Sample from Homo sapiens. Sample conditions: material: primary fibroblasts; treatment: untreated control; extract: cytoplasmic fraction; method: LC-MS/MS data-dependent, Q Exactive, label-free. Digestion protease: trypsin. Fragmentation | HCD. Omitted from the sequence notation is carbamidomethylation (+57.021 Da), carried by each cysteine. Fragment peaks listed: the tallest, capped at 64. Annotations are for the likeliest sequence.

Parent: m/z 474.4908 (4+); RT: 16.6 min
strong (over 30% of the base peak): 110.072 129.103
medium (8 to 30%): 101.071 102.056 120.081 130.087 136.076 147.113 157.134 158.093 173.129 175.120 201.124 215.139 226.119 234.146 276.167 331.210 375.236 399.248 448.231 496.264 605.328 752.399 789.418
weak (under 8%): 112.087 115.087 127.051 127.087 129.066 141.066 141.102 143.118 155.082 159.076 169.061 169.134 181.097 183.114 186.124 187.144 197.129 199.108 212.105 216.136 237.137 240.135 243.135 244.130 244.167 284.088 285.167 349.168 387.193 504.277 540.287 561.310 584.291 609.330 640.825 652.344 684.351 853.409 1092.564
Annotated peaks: 147.113 y1, 234.146 y2, 349.168 y3, 853.409 y8, 584.291 y11^2, 640.825 y12^2, 684.351 y13^2, 243.135 b2, 129.103 y1-H2O, 130.087 y1-NH3, 216.136 y2-H2O, 789.418 y8-CH4SO, 652.344 y13-CH4SO^2, 215.139 a2, 102.056 imm E
Best hit: LEGDLSLADKGM[+15.9949]TAKDSK [0.90]
Modified residues: oxidation on M12
Formula: C78H135N21O31S
Intensity explained: 35%
Protein match: Protein AHNAK2 (AHNAK2, Q8IVF2)
Residues: 2795-2812
Protein's organism: Homo sapiens
Order not fixed by the main ion series: L1-E2, G3-L5, A8-K10, G11-K15